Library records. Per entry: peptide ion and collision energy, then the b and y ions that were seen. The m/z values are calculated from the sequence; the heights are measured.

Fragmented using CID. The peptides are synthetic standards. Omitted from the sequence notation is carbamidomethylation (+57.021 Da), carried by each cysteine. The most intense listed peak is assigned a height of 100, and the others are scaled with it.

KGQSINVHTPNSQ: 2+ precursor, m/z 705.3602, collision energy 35
234.108 (3) (y2)
314.182 (1) (b3)
348.151 (1) (y3)
445.204 (59) (y4)
483.262 (4) (b9^2)
514.298 (9) (b5)
531.788 (4) (b10^2)
546.252 (28) (y5)
548.773 (3) (y10^2)
588.810 (19) (b11^2)
612.802 (3) (y11^2)
628.341 (7) (b6)
632.326 (46) (b12^2)
641.313 (26) (y12^2)
683.311 (71) (y6)
727.410 (18) (b7)
782.379 (9) (y7)
864.469 (44) (b8)
896.422 (16) (y8)
965.516 (100) (b9)
1009.506 (3) (y9)
1096.538 (7) (y10)
1176.612 (3) (b11)
1263.644 (10) (b12)
1281.618 (7) (y12)

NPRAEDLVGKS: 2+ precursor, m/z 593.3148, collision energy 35
234.145 (4) (y2)
291.166 (13) (y3)
368.204 (2) (b3)
390.235 (4) (y4)
398.701 (3) (b7^2)
439.241 (3) (b4)
448.235 (2) (b8^2)
476.746 (2) (b9^2)
487.767 (9) (y9^2)
503.319 (30) (y5)
536.293 (5) (y10^2)
540.793 (25) (b10^2)
568.284 (9) (b5)
618.346 (4) (y6)
683.311 (42) (b6)
796.395 (24) (b7)
818.425 (1) (y8)
895.463 (100) (b8)
952.485 (34) (b9)

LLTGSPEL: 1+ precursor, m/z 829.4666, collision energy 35
358.197 (100) (y3)
445.229 (11) (y4)
472.277 (26) (b5)
502.251 (7) (y5)
569.329 (4) (b6)
603.298 (40) (y6)
698.372 (38) (b7)
716.383 (13) (y7)

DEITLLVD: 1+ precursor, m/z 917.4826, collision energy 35
459.209 (3) (b4)
560.329 (3) (y5)
572.293 (7) (b5)
673.413 (2) (y6)
685.377 (45) (b6)
784.445 (100) (b7)
802.456 (2) (y7)

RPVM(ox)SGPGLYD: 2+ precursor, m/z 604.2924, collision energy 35
254.161 (2) (b2)
297.108 (32) (y2)
353.230 (5) (b3)
371.189 (2) (b7^2)
399.700 (2) (b8^2)
410.192 (2) (y3)
456.242 (37) (b9^2)
500.265 (6) (b4)
537.774 (100) (b10^2)
564.266 (10) (y5)
587.297 (5) (b5)
621.288 (3) (y6)
644.318 (9) (b6)
708.320 (4) (y7)
798.393 (8) (b8)
855.355 (4) (y8)
911.477 (81) (b9)
954.424 (2) (y9)

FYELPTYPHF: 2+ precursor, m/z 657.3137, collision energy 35
303.145 (2) (y2)
311.139 (24) (b2)
381.184 (3) (y6^2)
400.198 (9) (y3)
440.182 (32) (b3)
502.248 (2) (y8^2)
553.266 (41) (b4)
563.261 (4) (y4)
574.774 (25) (b9^2)
583.779 (6) (y9^2)
664.309 (1) (y5)
751.366 (2) (b6)
761.362 (100) (y6)
874.446 (20) (y7)
914.429 (6) (b7)
1003.488 (27) (y8)
1148.541 (5) (b9)
1166.552 (1) (y9)

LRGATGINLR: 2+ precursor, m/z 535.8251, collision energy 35
175.119 (15) (y1)
270.192 (18) (b2)
288.203 (5) (y2)
327.214 (3) (b3)
335.206 (2) (b7^2)
337.203 (1) (y6^2)
392.227 (3) (b8^2)
398.251 (4) (b4)
402.246 (6) (y3)
448.769 (5) (b9^2)
479.283 (13) (y9^2)
499.299 (5) (b5)
515.330 (10) (y4)
556.320 (8) (b6)
572.352 (14) (y5)
669.404 (23) (b7)
673.399 (19) (y6)
744.436 (10) (y7)
783.447 (35) (b8)
801.458 (100) (y8)
896.531 (19) (b9)

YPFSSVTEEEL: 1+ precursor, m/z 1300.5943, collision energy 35
390.187 (2) (y3)
408.192 (2) (b3)
495.224 (5) (b4)
519.230 (7) (y4)
582.256 (1) (b5)
620.277 (3) (y5)
681.324 (33) (b6)
719.346 (5) (y6)
782.372 (9) (b7)
806.378 (5) (y7)
893.410 (28) (y8)
911.415 (28) (b8)
1040.457 (60) (b9)
1137.531 (7) (y10)
1169.500 (100) (b10)

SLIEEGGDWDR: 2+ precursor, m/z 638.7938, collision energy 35
201.123 (10) (b2)
290.146 (6) (y2)
314.207 (21) (b3)
353.151 (2) (y6^2)
417.672 (4) (y7^2)
443.250 (19) (b4)
476.225 (17) (y3)
482.194 (10) (y8^2)
538.736 (100) (y9^2)
572.293 (31) (b5)
591.252 (15) (y4)
595.278 (19) (y10^2)
629.314 (73) (b6)
648.274 (21) (y5)
686.336 (6) (b7)
705.295 (83) (y6)
801.362 (10) (b8)
834.338 (60) (y7)
963.380 (85) (y8)
987.442 (6) (b9)
1076.464 (33) (y9)
1102.469 (8) (b10)

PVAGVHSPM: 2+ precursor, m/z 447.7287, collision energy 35
150.058 (2) (y1)
197.128 (38) (b2)
247.111 (54) (y2)
268.166 (11) (b3)
314.150 (1) (y6^2)
325.187 (6) (b4)
334.143 (23) (y3)
349.668 (2) (y7^2)
373.203 (10) (b8^2)
399.202 (2) (y8^2)
424.255 (9) (b5)
471.202 (6) (y4)
561.314 (21) (b6)
570.270 (2) (y5)
627.292 (17) (y6)
648.346 (31) (b7)
698.329 (100) (y7)
745.399 (2) (b8)
797.397 (8) (y8)

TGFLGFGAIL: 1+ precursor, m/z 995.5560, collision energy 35
476.250 (2) (b5)
520.313 (5) (y5)
577.334 (6) (y6)
623.319 (11) (b6)
680.340 (2) (b7)
690.419 (6) (y7)
751.377 (38) (b8)
837.487 (6) (y8)
864.461 (100) (b9)

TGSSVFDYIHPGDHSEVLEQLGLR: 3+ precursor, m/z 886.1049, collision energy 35
345.224 (1) (y3)
432.209 (2) (b5)
458.309 (1) (y4)
579.277 (1) (b6)
586.367 (3) (y5)
631.296 (2) (b12^2)
640.852 (5) (y11^2)
694.304 (2) (b7)
715.410 (5) (y6)
757.339 (3) (b14^2)
775.402 (42) (y14^2)
800.855 (2) (b15^2)
828.494 (8) (y7)
843.932 (24) (y15^2)
857.368 (3) (b8)
865.376 (6) (b16^2)
900.474 (6) (y16^2)
914.910 (4) (b17^2)
927.562 (5) (y8)
970.452 (3) (b9)
971.453 (4) (b18^2)
982.005 (25) (y17^2)
1035.974 (5) (b19^2)
1039.519 (31) (y18^2)
1056.605 (4) (y9)
1100.003 (1) (b20^2)
1107.510 (13) (b10)
1113.053 (100) (y19^2)
1143.637 (5) (y10)
1156.545 (3) (b21^2)
1162.587 (15) (y20^2)
1185.056 (2) (b22^2)
1206.103 (11) (y21^2)
1241.598 (2) (b23^2)
1249.619 (3) (y22^2)
1280.696 (5) (y11)
1376.612 (2) (b13)
1452.744 (2) (y13)
1549.797 (5) (y14)

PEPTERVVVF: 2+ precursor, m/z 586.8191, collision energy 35
166.086 (2) (y1)
227.103 (35) (b2)
265.155 (10) (y2)
355.677 (3) (b6^2)
405.211 (5) (b7^2)
425.203 (1) (b4)
454.745 (25) (b8^2)
463.292 (1) (y4)
473.771 (48) (y8^2)
504.280 (73) (b9^2)
538.293 (4) (y9^2)
554.246 (8) (b5)
619.393 (3) (y5)
710.347 (2) (b6)
748.435 (5) (y6)
809.415 (4) (b7)
849.483 (3) (y7)
908.484 (18) (b8)
946.536 (100) (y8)
1007.552 (9) (b9)
1075.578 (1) (y9)

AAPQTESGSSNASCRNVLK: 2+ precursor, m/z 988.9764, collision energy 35
359.265 (1) (y3)
629.409 (2) (y5)
690.338 (2) (y13^2)
754.860 (1) (y14^2)
789.440 (6) (y6)
805.384 (3) (y15^2)
809.847 (1) (b16^2)
829.369 (1) (b9)
859.382 (3) (b17^2)
876.472 (4) (y7)
916.401 (8) (b10)
917.939 (100) (y17^2)
947.509 (4) (y8)
953.458 (3) (y18^2)
1061.552 (3) (y9)
1101.481 (1) (b12)
1148.584 (5) (y10)
1235.616 (3) (y11)
1292.638 (8) (y12)
1379.670 (9) (y13)
1508.712 (4) (y14)
1609.760 (3) (y15)
1717.756 (4) (b17)
1830.840 (1) (b18)